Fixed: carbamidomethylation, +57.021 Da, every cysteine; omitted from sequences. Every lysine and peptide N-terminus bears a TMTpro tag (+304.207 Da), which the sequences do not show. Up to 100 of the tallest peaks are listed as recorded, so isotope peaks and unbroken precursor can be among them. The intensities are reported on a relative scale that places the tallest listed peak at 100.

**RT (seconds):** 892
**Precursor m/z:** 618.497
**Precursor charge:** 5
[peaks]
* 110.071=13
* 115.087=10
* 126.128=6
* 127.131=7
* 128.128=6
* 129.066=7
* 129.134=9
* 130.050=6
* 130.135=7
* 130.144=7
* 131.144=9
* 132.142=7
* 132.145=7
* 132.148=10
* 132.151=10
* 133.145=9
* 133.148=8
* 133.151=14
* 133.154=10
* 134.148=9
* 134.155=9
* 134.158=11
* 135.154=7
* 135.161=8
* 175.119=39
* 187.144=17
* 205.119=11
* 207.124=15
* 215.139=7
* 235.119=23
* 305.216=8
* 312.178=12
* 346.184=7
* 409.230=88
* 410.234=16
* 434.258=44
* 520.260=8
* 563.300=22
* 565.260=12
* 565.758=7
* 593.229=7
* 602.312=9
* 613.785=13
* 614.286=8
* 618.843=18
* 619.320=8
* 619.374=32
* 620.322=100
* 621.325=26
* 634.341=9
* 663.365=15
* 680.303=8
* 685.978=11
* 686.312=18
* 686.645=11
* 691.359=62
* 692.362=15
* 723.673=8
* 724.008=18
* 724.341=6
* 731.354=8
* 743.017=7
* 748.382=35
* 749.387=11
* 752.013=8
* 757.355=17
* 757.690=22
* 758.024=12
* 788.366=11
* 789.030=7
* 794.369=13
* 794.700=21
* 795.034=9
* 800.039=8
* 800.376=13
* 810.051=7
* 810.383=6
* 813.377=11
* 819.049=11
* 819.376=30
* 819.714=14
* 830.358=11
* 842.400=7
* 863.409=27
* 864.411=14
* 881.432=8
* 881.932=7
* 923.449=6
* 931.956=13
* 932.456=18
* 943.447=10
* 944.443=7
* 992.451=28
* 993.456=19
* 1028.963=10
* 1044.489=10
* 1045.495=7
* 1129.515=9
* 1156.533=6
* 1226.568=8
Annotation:
y1 +R: 175.119
y2 +H: 312.178
y3 +P: 409.230
y3++: 205.119
y5 +PQ: 634.341
y6++ +G: 346.184
y7 +G: 748.382
y8 +D: 863.409
y9 +E: 992.451
y10 +H: 1129.515
y10++: 565.260
y11 +P: 1226.568
y11++: 613.785
y18+++: 685.978
y19+++ +L: 723.673
y20+++ +T: 757.355
b1 +E: 434.258
b2 +E: 563.300
b3 +G: 620.322
b4 +A: 691.359
b13++: 881.432
b14++ +T: 931.956
b19+++: 800.039
b20+++ +G: 819.049
y4-NH3: 520.260
y7-NH3: 731.354
b3-H2O: 602.312
a4: 663.365
internal GA: 129.066
internal TL-CO: 187.144
internal PH-CO: 207.124
internal TL: 215.139
internal PH: 235.119
internal PHEDGG: 593.229
immonium H: 110.071
intact tag: 305.216
reporter: 126.128
reporter: 127.131
reporter: 128.128
reporter: 129.134
reporter: 130.135
reporter: 130.144
reporter: 131.144
reporter: 132.142
reporter: 132.145
reporter: 132.148
reporter: 132.151
reporter: 133.145
reporter: 133.148
reporter: 133.151
reporter: 133.154
reporter: 134.148
reporter: 134.155
reporter: 134.158
reporter: 135.154
reporter: 135.161
y3 isotope: 410.234
y10++ isotope: 565.758
y11++ isotope: 614.286
b3 isotope: 621.325
y18+++ isotope: 686.312
y18+++ 2nd isotope: 686.645
b4 isotope: 692.362
y19+++ isotope: 724.008
y19+++ 2nd isotope: 724.341
y7 isotope: 749.387
y20+++ isotope: 757.690
y20+++ 2nd isotope: 758.024
b19+++ isotope: 800.376
y8 isotope: 864.411
b13++ isotope: 881.932
b14++ isotope: 932.456
y9 isotope: 993.456
Rank 1: EEGAQTLEEDRAQTPHEDGGPQPHR (0.99)
Calculated mass: 3087.4567 Da; Cleavages seen: 18 of 24; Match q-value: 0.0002; Protein's organism: Homo sapiens; Observed mass: 3087.449 Da; Stretches of unproven order: E8-Q13, P21-Q22

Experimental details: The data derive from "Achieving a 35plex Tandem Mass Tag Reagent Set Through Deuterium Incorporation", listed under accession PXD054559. Taxon: Homo sapiens. Sample conditions: material: cells. Protease for the digest: trypsin. The spectra were recorded with HCD fragmentation.